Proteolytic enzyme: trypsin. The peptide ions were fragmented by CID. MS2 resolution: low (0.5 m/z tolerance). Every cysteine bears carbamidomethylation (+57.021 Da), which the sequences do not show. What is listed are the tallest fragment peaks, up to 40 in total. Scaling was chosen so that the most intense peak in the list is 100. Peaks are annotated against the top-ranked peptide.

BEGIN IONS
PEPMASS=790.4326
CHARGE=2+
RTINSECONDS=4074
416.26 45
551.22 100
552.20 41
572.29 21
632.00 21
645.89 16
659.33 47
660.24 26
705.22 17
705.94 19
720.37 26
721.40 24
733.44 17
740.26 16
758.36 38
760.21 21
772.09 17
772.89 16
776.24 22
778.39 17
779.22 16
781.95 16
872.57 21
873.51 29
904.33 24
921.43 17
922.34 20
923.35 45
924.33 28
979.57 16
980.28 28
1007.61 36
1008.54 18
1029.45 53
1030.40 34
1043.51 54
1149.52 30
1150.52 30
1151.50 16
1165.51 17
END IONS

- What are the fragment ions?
  416.26 -> y4+; 572.29 -> y6+; 632.00 -> y13++; 659.33 -> y7+ or b7+; 758.36 -> y8+; 921.43 -> y9+ or b9+; 1149.52 -> y12+

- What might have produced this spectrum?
  GLFLGGNYVSGVALGR - 0.99